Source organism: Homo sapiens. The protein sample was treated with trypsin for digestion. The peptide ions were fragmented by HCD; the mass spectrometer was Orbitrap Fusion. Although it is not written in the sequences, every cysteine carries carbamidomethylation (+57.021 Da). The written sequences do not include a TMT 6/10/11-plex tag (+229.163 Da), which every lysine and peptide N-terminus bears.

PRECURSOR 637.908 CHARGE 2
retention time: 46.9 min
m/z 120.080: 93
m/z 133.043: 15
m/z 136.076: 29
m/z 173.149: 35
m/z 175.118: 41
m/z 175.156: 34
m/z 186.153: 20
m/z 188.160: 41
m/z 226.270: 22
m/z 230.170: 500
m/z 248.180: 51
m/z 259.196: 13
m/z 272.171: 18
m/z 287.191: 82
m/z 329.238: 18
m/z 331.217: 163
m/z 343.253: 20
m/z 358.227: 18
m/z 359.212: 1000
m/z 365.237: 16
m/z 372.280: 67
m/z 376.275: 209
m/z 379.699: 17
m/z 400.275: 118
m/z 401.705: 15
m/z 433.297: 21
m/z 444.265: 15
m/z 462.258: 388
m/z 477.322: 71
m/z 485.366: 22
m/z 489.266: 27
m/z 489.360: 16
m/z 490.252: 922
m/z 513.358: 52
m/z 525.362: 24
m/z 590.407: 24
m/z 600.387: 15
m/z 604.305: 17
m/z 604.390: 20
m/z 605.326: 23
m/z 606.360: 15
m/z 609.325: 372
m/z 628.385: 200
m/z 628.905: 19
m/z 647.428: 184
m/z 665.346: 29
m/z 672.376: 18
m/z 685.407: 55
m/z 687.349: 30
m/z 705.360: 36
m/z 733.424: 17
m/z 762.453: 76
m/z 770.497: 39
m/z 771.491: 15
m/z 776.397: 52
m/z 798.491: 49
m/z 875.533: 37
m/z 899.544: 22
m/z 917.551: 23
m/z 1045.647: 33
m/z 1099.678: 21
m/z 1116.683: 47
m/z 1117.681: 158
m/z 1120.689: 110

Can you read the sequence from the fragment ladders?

Neutral precursor mass: 1273.801 Da, from m/z 637.908 at charge 2+.

y series, C-terminal end first, starting from the mass of water plus a proton (19.018):
y1 376.275: +357.257 = K(+229.16)
y2 477.322: +101.047 = T
y3 590.407: +113.085 = L/I
y4 647.428: +57.021 = G
y5 762.453: +115.025 = D
y6 875.533: +113.080 = L/I
Going from the last y ion to the whole peptide (MH+): 399.28 = tentatively A + V, or G + L/I, after taking off the terminal +229.16, order unknown

With a proton (1.007) as the starting point, the b ladder from the N-terminus reads:
b1 287.191: +286.184 = G with the terminal +229.16
b2 400.275: +113.084 = L/I
b3 513.358: +113.083 = L/I
b4 628.385: +115.027 = D
b5 685.407: +57.022 = G
b6 798.491: +113.084 = L/I
b7 899.544: +101.053 = T
Last b ion to whole peptide (MH+, less water): 357.25 = K(+229.16)

For the matched peptide, GLIDGLTK, the calculated mass is 1273.801 Da. These steps cannot tell L from I.

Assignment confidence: 99%
Marked peaks: 230.170 [intact tag], 259.196 [a1], 287.191 [b1], 372.280 [a2], 376.275 [y1], 400.275 [b2], 477.322 [y2], 485.366 [a3], 513.358 [b3], 590.407 [y3], 600.387 [a4], 628.385 [b4], 628.905 [precursor-H2O^2], 647.428 [y4], 685.407 [b5], 762.453 [y5], 770.497 [a6], 798.491 [b6], 875.533 [y6], 899.544 [b7]